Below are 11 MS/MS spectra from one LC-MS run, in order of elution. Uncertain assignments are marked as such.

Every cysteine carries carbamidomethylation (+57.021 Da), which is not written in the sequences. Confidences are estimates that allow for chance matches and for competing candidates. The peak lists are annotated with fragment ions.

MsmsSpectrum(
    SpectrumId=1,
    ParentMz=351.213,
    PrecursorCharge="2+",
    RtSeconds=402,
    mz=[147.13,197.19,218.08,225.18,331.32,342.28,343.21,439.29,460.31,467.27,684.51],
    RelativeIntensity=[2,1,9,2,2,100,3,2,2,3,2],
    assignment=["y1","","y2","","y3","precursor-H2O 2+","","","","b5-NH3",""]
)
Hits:
* AAVELAK: medium, 80%

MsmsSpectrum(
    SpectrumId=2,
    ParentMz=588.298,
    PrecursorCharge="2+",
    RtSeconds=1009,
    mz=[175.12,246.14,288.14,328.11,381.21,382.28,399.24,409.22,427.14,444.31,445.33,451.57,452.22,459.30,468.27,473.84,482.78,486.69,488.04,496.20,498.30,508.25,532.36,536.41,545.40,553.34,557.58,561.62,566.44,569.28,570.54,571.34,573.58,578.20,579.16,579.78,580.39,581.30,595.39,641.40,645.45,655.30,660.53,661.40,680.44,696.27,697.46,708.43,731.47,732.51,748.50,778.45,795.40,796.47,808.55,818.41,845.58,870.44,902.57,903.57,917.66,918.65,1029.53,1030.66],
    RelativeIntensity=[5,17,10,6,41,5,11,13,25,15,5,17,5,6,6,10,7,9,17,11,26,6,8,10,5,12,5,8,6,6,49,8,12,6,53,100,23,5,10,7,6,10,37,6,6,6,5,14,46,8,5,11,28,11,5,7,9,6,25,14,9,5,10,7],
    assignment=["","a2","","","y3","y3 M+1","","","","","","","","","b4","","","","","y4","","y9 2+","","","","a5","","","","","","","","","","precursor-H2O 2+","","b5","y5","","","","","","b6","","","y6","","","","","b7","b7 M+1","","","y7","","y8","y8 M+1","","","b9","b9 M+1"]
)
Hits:
* CLGHIVDYAK: high, 99%

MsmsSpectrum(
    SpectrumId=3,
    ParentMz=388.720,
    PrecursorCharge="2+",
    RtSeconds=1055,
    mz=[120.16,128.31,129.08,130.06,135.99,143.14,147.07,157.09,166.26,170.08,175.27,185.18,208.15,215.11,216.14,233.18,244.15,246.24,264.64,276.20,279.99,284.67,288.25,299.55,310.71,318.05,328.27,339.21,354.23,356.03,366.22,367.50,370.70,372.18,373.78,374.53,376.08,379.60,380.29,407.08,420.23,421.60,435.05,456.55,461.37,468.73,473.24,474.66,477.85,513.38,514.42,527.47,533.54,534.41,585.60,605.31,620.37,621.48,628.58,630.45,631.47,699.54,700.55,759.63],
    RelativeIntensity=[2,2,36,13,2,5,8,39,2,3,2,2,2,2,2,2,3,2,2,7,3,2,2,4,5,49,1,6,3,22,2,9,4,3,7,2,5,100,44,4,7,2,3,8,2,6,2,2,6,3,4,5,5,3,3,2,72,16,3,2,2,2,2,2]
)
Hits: unidentified

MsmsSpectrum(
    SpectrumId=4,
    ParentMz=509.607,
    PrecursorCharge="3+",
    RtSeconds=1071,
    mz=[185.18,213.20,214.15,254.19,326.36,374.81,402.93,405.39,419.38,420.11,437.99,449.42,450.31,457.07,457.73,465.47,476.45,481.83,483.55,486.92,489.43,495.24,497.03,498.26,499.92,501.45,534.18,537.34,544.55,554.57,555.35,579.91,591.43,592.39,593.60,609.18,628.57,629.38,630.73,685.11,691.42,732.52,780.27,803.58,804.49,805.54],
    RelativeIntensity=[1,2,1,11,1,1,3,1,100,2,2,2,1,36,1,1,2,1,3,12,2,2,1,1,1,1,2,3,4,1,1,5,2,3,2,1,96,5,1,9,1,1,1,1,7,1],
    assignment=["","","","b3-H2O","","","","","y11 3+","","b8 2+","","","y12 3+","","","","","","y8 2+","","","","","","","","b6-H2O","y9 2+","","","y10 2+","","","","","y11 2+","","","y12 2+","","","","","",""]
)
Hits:
* GTLPADYRPPVQGR: high, 98%

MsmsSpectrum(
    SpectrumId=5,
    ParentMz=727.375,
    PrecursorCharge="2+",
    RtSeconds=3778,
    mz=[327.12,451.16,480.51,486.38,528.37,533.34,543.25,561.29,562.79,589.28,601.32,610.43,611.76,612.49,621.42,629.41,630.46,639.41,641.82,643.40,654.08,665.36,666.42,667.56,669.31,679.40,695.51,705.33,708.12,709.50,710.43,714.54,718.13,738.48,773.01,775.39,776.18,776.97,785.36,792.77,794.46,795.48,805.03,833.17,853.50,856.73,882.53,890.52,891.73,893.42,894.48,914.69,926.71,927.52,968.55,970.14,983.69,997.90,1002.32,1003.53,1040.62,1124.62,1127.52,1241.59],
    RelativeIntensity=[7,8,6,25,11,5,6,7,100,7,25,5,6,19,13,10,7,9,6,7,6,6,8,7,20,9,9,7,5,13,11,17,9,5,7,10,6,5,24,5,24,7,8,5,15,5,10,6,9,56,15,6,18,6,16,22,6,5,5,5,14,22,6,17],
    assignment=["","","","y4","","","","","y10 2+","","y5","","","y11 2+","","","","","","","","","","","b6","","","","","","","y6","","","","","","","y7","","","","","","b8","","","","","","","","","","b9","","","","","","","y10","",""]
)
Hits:
* DDVPLEALDPLTR: fairly high, 90%

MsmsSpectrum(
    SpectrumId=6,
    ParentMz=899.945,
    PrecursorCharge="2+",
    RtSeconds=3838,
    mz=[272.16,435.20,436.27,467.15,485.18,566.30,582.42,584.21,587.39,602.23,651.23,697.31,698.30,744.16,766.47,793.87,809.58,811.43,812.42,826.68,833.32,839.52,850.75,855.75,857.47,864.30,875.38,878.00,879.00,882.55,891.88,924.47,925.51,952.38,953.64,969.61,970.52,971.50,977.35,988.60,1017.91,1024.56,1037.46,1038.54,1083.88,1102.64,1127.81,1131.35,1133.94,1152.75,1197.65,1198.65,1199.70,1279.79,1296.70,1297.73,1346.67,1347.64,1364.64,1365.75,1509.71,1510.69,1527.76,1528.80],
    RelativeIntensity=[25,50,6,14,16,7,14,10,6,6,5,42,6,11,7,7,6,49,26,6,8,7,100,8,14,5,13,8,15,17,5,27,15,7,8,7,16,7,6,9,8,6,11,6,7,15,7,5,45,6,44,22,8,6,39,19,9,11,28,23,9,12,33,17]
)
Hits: not identified

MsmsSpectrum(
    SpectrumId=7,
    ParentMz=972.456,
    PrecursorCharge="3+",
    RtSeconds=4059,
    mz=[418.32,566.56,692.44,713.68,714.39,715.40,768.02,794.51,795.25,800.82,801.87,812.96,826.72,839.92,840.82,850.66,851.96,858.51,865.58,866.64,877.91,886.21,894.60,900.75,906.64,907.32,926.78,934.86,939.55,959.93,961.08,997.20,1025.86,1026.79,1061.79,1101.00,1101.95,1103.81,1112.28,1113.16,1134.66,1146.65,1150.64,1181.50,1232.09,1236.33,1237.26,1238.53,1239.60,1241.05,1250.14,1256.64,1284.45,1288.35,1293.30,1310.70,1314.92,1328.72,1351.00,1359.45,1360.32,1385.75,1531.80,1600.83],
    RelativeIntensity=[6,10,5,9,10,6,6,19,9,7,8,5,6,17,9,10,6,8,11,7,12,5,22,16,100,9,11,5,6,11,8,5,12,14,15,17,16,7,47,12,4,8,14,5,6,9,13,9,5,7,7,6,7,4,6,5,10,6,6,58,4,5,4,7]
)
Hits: unassigned

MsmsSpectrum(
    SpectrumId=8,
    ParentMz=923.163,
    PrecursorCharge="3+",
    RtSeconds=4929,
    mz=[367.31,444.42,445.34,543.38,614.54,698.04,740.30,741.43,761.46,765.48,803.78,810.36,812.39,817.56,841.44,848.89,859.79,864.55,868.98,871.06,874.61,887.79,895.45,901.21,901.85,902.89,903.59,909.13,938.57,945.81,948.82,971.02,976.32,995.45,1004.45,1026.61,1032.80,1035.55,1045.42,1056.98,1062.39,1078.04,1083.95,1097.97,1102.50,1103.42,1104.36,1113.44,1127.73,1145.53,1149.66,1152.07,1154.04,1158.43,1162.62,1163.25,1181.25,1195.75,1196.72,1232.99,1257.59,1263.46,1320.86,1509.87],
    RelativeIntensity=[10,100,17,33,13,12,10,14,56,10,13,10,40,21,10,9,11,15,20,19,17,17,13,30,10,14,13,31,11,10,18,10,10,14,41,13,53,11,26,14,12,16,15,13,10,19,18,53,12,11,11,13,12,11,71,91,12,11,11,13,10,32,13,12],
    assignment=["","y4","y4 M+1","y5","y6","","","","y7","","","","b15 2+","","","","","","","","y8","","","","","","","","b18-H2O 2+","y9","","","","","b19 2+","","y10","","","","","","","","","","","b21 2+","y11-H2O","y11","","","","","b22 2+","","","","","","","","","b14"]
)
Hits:
* QAEVAIMHLNESGELISAIFAVPSLK: fairly high, 90%

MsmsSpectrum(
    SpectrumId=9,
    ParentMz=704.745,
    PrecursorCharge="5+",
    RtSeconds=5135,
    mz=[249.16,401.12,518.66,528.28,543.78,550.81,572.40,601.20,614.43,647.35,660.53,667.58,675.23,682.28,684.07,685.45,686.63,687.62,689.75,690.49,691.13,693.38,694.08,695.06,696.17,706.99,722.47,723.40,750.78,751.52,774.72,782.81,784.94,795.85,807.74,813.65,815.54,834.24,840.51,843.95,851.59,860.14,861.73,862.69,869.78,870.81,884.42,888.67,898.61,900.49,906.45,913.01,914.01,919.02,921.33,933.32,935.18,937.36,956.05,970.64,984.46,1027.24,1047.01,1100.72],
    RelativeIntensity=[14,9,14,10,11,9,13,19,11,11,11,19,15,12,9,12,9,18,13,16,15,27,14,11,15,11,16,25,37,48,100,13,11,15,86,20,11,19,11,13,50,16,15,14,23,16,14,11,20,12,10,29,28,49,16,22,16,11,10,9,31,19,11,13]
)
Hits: no confident match

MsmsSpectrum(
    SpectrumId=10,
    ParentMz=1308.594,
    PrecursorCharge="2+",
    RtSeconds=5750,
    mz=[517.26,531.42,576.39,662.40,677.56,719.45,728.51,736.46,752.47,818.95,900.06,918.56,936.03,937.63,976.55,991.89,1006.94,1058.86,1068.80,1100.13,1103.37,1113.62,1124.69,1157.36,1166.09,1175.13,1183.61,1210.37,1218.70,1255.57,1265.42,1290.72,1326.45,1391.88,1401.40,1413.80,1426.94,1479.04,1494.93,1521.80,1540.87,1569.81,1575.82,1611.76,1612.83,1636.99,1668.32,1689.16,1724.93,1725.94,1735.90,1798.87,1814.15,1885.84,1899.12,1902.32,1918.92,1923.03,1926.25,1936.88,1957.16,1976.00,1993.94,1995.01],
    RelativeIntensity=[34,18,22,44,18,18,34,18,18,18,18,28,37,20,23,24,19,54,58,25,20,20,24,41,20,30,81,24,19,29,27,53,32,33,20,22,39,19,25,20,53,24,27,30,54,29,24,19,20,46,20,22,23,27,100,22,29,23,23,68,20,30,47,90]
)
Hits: no reliable match

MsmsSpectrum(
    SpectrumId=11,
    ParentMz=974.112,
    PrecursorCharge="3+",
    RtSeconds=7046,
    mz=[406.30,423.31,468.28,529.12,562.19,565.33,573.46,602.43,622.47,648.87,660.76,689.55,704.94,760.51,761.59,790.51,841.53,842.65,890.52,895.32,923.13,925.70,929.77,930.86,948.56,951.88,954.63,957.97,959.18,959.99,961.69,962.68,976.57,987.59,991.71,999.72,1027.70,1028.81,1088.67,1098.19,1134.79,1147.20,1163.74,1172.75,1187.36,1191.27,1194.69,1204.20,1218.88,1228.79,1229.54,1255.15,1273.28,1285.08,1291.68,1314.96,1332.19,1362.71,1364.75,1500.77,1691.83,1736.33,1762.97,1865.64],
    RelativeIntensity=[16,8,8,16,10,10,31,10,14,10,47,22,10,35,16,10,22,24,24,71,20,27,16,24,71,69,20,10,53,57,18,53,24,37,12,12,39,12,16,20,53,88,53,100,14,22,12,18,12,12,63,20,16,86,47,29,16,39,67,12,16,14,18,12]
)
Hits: no reliable match

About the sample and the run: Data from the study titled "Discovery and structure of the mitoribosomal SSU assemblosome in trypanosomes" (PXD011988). Sample: Trypanosoma brucei brucei TREU927. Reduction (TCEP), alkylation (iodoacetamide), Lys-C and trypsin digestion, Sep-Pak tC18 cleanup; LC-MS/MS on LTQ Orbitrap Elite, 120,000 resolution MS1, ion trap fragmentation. Sample conditions: strain: TREU927; material: affinity-purified mitoribosomal small subunit assembly intermediate. The sample was digested using trypsin. Data were collected on LTQ Orbitrap Elite. Fragment m/z values are accurate only to about 0.5.